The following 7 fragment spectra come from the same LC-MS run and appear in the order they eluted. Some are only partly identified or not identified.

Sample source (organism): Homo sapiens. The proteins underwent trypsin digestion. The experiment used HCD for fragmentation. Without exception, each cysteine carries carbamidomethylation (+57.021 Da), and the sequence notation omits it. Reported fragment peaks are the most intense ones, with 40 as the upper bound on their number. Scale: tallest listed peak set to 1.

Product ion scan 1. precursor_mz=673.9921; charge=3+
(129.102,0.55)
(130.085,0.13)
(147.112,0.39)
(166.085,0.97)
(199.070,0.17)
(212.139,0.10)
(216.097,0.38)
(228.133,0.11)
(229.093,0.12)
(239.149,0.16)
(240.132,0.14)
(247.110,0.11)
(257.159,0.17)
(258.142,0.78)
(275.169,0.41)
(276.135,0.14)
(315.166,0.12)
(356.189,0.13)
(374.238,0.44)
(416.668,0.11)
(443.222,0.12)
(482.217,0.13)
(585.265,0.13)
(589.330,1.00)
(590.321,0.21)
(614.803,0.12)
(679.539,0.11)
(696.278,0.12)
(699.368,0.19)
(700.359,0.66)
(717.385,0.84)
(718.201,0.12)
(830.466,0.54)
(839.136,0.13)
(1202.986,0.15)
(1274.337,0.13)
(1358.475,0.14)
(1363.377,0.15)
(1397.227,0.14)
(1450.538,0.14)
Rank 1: VM[+15.9949]KQSEENNNLQSQVQK (confidence 90%)
Calculated monoisotopic mass: 2018.9691 Da; From protein: Retrotransposon-derived protein PEG10 (PEG10, Q86TG7); Species: Homo sapiens; Precursor neutral mass: 2018.954 Da
Fragment annotation:
(129.102,0.55) (y1-H2O)
(130.085,0.13) (y1-NH3)
(147.112,0.39) (y1)
(166.085,0.97) (?)
(199.070,0.17) (?)
(212.139,0.10) (?)
(216.097,0.38) (int QS)
(228.133,0.11) (int NL)
(229.093,0.12) (int NN)
(239.149,0.16) (?)
(240.132,0.14) (?)
(247.110,0.11) (b2)
(257.159,0.17) (y2-H2O)
(258.142,0.78) (y2-NH3)
(275.169,0.41) (y2)
(276.135,0.14) (int M[+15.9949]K)
(315.166,0.12) (int SQV)
(356.189,0.13) (int NLQ)
(374.238,0.44) (y3)
(416.668,0.11) (?)
(443.222,0.12) (int NLQS)
(482.217,0.13) (?)
(585.265,0.13) (?)
(589.330,1.00) (y5)
(590.321,0.21) (?)
(614.803,0.12) (?)
(679.539,0.11) (?)
(696.278,0.12) (?)
(699.368,0.19) (y6-H2O)
(700.359,0.66) (y6-NH3)
(717.385,0.84) (y6)
(718.201,0.12) (?)
(830.466,0.54) (y7)
(839.136,0.13) (?)
(1202.986,0.15) (?)
(1274.337,0.13) (?)
(1358.475,0.14) (?)
(1363.377,0.15) (?)
(1397.227,0.14) (?)
(1450.538,0.14) (?)

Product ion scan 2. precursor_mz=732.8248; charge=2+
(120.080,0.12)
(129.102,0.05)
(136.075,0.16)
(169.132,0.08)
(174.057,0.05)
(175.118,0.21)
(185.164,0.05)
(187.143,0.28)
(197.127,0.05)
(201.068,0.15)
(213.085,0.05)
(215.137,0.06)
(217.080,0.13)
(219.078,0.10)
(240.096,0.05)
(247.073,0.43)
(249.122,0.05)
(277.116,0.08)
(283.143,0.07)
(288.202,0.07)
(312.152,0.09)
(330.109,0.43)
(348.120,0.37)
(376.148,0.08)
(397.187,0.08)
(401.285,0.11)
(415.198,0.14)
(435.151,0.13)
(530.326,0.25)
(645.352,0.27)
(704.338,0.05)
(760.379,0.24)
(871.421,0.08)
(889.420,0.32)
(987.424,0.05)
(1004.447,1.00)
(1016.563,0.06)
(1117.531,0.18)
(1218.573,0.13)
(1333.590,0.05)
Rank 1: MDTIDQ[+0.9840]DDELIR (confidence 99%)
Calculated monoisotopic mass: 1463.6450 Da; From protein: Ubiquitin carboxyl-terminal hydrolase 9X (USP9X, Q93008); Species: Homo sapiens; Precursor neutral mass: 1463.635 Da
Fragment annotation:
(120.080,0.12) (?)
(129.102,0.05) (?)
(136.075,0.16) (?)
(169.132,0.08) (?)
(174.057,0.05) (?)
(175.118,0.21) (y1)
(185.164,0.05) (?)
(187.143,0.28) (int TI-CO)
(197.127,0.05) (int TI-H2O)
(201.068,0.15) (?)
(213.085,0.05) (?)
(215.137,0.06) (int TI)
(217.080,0.13) (int DT)
(219.078,0.10) (a2)
(240.096,0.05) (?)
(247.073,0.43) (b2)
(249.122,0.05) (?)
(277.116,0.08) (?)
(283.143,0.07) (?)
(288.202,0.07) (y2)
(312.152,0.09) (?)
(330.109,0.43) (b3-H2O)
(348.120,0.37) (b3)
(376.148,0.08) (?)
(397.187,0.08) (?)
(401.285,0.11) (y3)
(415.198,0.14) (?)
(435.151,0.13) (?)
(530.326,0.25) (y4)
(645.352,0.27) (y5)
(704.338,0.05) (?)
(760.379,0.24) (y6)
(871.421,0.08) (?)
(889.420,0.32) (y7)
(987.424,0.05) (y8-NH3)
(1004.447,1.00) (y8)
(1016.563,0.06) (?)
(1117.531,0.18) (y9)
(1218.573,0.13) (y10)
(1333.590,0.05) (?)

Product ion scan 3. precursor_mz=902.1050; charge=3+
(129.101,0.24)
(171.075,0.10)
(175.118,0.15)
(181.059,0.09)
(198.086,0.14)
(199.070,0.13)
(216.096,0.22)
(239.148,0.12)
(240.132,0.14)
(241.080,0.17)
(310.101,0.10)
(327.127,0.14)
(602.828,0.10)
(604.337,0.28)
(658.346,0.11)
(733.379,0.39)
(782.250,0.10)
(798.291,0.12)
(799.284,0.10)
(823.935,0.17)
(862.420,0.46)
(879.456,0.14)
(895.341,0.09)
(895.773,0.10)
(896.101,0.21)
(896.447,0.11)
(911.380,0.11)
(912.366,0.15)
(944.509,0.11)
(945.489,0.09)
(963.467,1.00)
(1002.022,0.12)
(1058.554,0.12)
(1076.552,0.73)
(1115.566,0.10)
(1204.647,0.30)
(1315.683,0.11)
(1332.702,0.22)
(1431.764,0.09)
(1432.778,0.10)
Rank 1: QSEENNNLQSQVQKLTEENTTLR isolated at M+1 (confidence 90%)
Calculated monoisotopic mass: 2702.3107 Da; From protein: Retrotransposon-derived protein PEG10 (PEG10, Q86TG7); Species: Homo sapiens; Precursor neutral mass: 2703.293 Da (M+1 peak)
Fragment annotation:
(129.101,0.24) (?)
(171.075,0.10) (?)
(175.118,0.15) (y1)
(181.059,0.09) (?)
(198.086,0.14) (b2-H2O)
(199.070,0.13) (b2-NH3)
(216.096,0.22) (b2)
(239.148,0.12) (?)
(240.132,0.14) (?)
(241.080,0.17) (?)
(310.101,0.10) (?)
(327.127,0.14) (b3-H2O)
(602.828,0.10) (y10²⁺)
(604.337,0.28) (y5)
(658.346,0.11) (y11-NH3²⁺)
(733.379,0.39) (y6)
(782.250,0.10) (?)
(798.291,0.12) (b7-H2O)
(799.284,0.10) (b7-NH3)
(823.935,0.17) (y14²⁺)
(862.420,0.46) (y7)
(879.456,0.14) (y15-NH3²⁺)
(895.341,0.09) (?)
(895.773,0.10) (precursor-H2O³⁺)
(896.101,0.21) (precursor-NH3³⁺)
(896.447,0.11) (?)
(911.380,0.11) (b8-H2O)
(912.366,0.15) (b8-NH3)
(944.509,0.11) (y16²⁺)
(945.489,0.09) (?)
(963.467,1.00) (y8)
(1002.022,0.12) (?)
(1058.554,0.12) (y18²⁺)
(1076.552,0.73) (y9)
(1115.566,0.10) (y19²⁺)
(1204.647,0.30) (y10)
(1315.683,0.11) (y11-NH3)
(1332.702,0.22) (y11)
(1431.764,0.09) (y12)
(1432.778,0.10) (y12 isotope)

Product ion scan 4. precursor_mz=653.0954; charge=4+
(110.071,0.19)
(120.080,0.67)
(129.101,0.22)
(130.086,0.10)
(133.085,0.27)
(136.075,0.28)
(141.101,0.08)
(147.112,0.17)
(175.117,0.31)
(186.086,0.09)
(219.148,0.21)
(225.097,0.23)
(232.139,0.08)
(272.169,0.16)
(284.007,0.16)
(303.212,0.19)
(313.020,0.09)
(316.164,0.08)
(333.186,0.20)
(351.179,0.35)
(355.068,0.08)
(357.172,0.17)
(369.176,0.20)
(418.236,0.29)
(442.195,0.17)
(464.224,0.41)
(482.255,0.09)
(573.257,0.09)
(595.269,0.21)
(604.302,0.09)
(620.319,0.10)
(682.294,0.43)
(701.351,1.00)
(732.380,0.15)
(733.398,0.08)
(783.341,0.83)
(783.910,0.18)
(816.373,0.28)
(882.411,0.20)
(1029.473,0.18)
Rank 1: ANVAHTKIELFVGGELIDPADDRK isolated at M+1 (confidence 90%)
Calculated monoisotopic mass: 2607.3657 Da; From protein: Ubiquitin carboxyl-terminal hydrolase 9X (USP9X, Q93008); Species: Homo sapiens; Precursor neutral mass: 2608.352 Da (M+1 peak)
Fragment annotation:
(110.071,0.19) (imm. H)
(120.080,0.67) (imm. F)
(129.101,0.22) (y1-H2O)
(130.086,0.10) (y1-NH3)
(133.085,0.27) (?)
(136.075,0.28) (?)
(141.101,0.08) (?)
(147.112,0.17) (y1)
(175.117,0.31) (?)
(186.086,0.09) (b2)
(219.148,0.21) (?)
(225.097,0.23) (?)
(232.139,0.08) (?)
(272.169,0.16) (?)
(284.007,0.16) (?)
(303.212,0.19) (y2)
(313.020,0.09) (?)
(316.164,0.08) (?)
(333.186,0.20) (?)
(351.179,0.35) (y6²⁺)
(355.068,0.08) (?)
(357.172,0.17) (int GGEL)
(369.176,0.20) (?)
(418.236,0.29) (y3)
(442.195,0.17) (?)
(464.224,0.41) (?)
(482.255,0.09) (?)
(573.257,0.09) (?)
(595.269,0.21) (?)
(604.302,0.09) (y5)
(620.319,0.10) (?)
(682.294,0.43) (?)
(701.351,1.00) (y6)
(732.380,0.15) (?)
(733.398,0.08) (?)
(783.341,0.83) (?)
(783.910,0.18) (b15²⁺)
(816.373,0.28) (y7)
(882.411,0.20) (?)
(1029.473,0.18) (?)

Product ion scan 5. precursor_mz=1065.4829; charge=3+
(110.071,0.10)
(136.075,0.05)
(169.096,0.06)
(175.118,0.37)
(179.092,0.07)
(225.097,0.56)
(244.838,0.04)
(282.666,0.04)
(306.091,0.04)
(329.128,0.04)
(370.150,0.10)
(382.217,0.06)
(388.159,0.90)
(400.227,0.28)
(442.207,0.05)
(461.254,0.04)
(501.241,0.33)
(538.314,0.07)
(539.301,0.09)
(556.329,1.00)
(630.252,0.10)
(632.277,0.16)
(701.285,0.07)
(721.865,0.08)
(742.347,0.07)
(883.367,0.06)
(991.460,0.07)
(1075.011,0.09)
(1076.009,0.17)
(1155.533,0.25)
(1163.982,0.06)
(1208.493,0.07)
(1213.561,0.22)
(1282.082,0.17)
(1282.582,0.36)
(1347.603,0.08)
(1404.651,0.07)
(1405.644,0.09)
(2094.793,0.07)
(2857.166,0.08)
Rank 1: SHYLMHNYPAFMMEMKHVFEDPQRR (confidence 90%)
Calculated monoisotopic mass: 3193.4507 Da; From protein: Retrotransposon-derived protein PEG10 (PEG10, Q86TG7); Species: Homo sapiens; Precursor neutral mass: 3193.427 Da
Fragment annotation:
(110.071,0.10) (imm. H)
(136.075,0.05) (imm. Y)
(169.096,0.06) (int PA)
(175.118,0.37) (y1)
(179.092,0.07) (?)
(225.097,0.56) (b2)
(244.838,0.04) (?)
(282.666,0.04) (?)
(306.091,0.04) (?)
(329.128,0.04) (?)
(370.150,0.10) (b3-H2O)
(382.217,0.06) (int PQR)
(388.159,0.90) (b3)
(400.227,0.28) (?)
(442.207,0.05) (?)
(461.254,0.04) (?)
(501.241,0.33) (b4)
(538.314,0.07) (y4-H2O)
(539.301,0.09) (y4-NH3)
(556.329,1.00) (y4)
(630.252,0.10) (?)
(632.277,0.16) (b5)
(701.285,0.07) (?)
(721.865,0.08) (y11²⁺)
(742.347,0.07) (?)
(883.367,0.06) (?)
(991.460,0.07) (?)
(1075.011,0.09) (y17²⁺)
(1076.009,0.17) (?)
(1155.533,0.25) (?)
(1163.982,0.06) (?)
(1208.493,0.07) (?)
(1213.561,0.22) (y19²⁺)
(1282.082,0.17) (y20²⁺)
(1282.582,0.36) (y20²⁺ isotope)
(1347.603,0.08) (y21²⁺)
(1404.651,0.07) (?)
(1405.644,0.09) (?)
(2094.793,0.07) (?)
(2857.166,0.08) (?)

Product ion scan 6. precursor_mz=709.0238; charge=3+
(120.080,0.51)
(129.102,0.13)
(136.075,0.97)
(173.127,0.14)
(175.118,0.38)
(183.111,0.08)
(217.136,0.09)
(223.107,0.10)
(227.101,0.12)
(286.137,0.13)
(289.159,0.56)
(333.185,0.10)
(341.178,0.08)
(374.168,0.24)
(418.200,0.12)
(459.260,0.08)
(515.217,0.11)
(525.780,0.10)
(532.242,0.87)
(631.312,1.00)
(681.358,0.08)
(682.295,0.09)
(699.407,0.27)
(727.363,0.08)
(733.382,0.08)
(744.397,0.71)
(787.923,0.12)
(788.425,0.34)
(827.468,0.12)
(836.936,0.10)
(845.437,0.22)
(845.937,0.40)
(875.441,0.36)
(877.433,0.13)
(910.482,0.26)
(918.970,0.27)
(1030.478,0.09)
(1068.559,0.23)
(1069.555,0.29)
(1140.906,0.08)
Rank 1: LPEFIVQTASYMLVNENR isolated at M+1 (confidence 85%)
Calculated monoisotopic mass: 2123.0721 Da; From protein: Protein LDOC1 (LDOC1, O95751); Species: Homo sapiens; Precursor neutral mass: 2124.050 Da (M+1 peak)
Fragment annotation:
(120.080,0.51) (imm. F)
(129.102,0.13) (?)
(136.075,0.97) (imm. Y)
(173.127,0.14) (?)
(175.118,0.38) (y1)
(183.111,0.08) (?)
(217.136,0.09) (?)
(223.107,0.10) (?)
(227.101,0.12) (int PE)
(286.137,0.13) (?)
(289.159,0.56) (y2)
(333.185,0.10) (?)
(341.178,0.08) (?)
(374.168,0.24) (int PEF)
(418.200,0.12) (y3)
(459.260,0.08) (?)
(515.217,0.11) (y4-NH3)
(525.780,0.10) (?)
(532.242,0.87) (y4)
(631.312,1.00) (y5)
(681.358,0.08) (?)
(682.295,0.09) (?)
(699.407,0.27) (b6)
(727.363,0.08) (y6-NH3)
(733.382,0.08) (?)
(744.397,0.71) (y6)
(787.923,0.12) (?)
(788.425,0.34) (?)
(827.468,0.12) (b7)
(836.936,0.10) (?)
(845.437,0.22) (?)
(845.937,0.40) (?)
(875.441,0.36) (y7)
(877.433,0.13) (?)
(910.482,0.26) (b8-H2O)
(918.970,0.27) (?)
(1030.478,0.09) (?)
(1068.559,0.23) (b10-H2O)
(1069.555,0.29) (b10-NH3)
(1140.906,0.08) (?)

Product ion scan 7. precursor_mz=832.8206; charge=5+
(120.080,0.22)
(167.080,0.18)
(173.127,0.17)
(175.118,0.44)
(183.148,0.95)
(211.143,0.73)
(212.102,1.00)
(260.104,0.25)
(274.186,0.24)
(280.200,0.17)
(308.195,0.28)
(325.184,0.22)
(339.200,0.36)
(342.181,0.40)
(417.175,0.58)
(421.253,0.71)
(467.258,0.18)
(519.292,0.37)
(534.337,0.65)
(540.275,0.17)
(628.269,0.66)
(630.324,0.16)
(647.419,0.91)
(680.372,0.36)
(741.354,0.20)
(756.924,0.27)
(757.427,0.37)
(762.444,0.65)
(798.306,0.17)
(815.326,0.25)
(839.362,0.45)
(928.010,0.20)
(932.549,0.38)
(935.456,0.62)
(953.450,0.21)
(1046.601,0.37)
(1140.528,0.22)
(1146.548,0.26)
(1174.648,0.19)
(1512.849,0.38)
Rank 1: MQSSIN[+0.9840]GNPPLPNPFGDPNLSQPIMPIQQNVADILFVR (confidence 75%) or MQSSINGN[+0.9840]PPLPNPFGDPNLSQPIMPIQQNVADILFVR (confidence 10%)
From protein: Ubiquitin carboxyl-terminal hydrolase 9X (USP9X, Q93008); Species: Homo sapiens; Precursor neutral mass: 4159.067 Da
Fragment annotation (best match):
(120.080,0.22) (imm. F)
(167.080,0.18) (?)
(173.127,0.17) (?)
(175.118,0.44) (y1)
(183.148,0.95) (?)
(211.143,0.73) (?)
(212.102,1.00) (?)
(260.104,0.25) (b2)
(274.186,0.24) (y2)
(280.200,0.17) (?)
(308.195,0.28) (int PPL)
(325.184,0.22) (int LPN)
(339.200,0.36) (int QPI)
(342.181,0.40) (int PIM)
(417.175,0.58) (int PFGD)
(421.253,0.71) (y3)
(467.258,0.18) (int PIQQ)
(519.292,0.37) (int PPLPN)
(534.337,0.65) (y4)
(540.275,0.17) (int PNLSQ)
(628.269,0.66) (int PNPFGD)
(630.324,0.16) (?)
(647.419,0.91) (y5)
(680.372,0.36) (int PIMPIQ)
(741.354,0.20) (?)
(756.924,0.27) (y13²⁺)
(757.427,0.37) (y13²⁺ isotope)
(762.444,0.65) (y6)
(798.306,0.17) (?)
(815.326,0.25) (b8-H2O)
(839.362,0.45) (?)
(928.010,0.20) (?)
(932.549,0.38) (y8)
(935.456,0.62) (?)
(953.450,0.21) (?)
(1046.601,0.37) (y9)
(1140.528,0.22) (b11)
(1146.548,0.26) (?)
(1174.648,0.19) (y10)
(1512.849,0.38) (y13)